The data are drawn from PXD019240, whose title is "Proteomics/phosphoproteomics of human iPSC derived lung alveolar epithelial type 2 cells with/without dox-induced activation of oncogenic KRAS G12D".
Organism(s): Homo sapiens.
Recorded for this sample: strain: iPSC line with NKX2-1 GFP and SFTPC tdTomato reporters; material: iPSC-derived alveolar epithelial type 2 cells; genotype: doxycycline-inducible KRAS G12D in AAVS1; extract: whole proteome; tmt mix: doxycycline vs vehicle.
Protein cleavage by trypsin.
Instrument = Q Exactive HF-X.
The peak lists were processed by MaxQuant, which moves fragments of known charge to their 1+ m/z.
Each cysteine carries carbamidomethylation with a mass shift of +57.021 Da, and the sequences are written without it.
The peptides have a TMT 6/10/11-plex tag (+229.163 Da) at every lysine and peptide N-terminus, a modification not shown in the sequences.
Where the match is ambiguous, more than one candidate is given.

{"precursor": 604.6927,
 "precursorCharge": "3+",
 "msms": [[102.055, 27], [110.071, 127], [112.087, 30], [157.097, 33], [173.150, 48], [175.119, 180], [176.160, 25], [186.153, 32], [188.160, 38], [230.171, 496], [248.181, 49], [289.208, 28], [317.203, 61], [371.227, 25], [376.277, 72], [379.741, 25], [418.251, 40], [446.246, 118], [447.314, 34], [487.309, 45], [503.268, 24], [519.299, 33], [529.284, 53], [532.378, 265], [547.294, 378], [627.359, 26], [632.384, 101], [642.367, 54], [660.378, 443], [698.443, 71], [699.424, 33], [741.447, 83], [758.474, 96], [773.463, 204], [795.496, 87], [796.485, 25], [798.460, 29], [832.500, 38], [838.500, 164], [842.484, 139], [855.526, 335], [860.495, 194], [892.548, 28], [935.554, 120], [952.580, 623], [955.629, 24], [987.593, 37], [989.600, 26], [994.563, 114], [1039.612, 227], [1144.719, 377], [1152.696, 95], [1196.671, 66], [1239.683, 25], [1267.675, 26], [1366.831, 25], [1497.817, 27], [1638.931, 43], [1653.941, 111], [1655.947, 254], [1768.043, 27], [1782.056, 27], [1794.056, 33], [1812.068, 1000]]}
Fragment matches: 175.119 y1+ +R, 532.378 y2+ +K, 758.474 y4+ +PE, 379.741 y4++, 855.526 y5+ +P, 952.580 y6+ +P, 1039.612 y7+ +S, 1152.696 y8+ +L, 1366.831 y10+ +TI, 317.203 b1+ +S, 446.246 b2+ +E, 547.294 b3+ +T, 660.378 b4+ +I, 773.463 b5+ +L, 860.495 b6+ +S, 741.447 y4-NH3+, 371.227 y4-NH3++, 838.500 y5-NH3+, 935.554 y6-NH3+, 529.284 b3-H2O+, 642.367 b4-H2O+, 842.484 b6-H2O+, 289.208 a1+, 418.251 a2+, 519.299 a3+, 632.384 a4+, 832.500 a6+, 1812.068 p+, 487.309 int(EK), 102.055 imm E, 112.087 imm R-NH3, 230.171 whole tag
Peptide matches: {"SETILSPPPEKR": "firm, 99%"}
Formula: C75[13C]8H140N18[15N]2O24
Theoretical neutral mass: 1811.0558 Da
Bonds covered: 10 of 11
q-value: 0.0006
Source protein: Core histone macro-H2A.2 (MACROH2A2, Q9P0M6)
Protein positions: 124-135
Organism: Homo sapiens
Precursor neutral mass: 1811.056 Da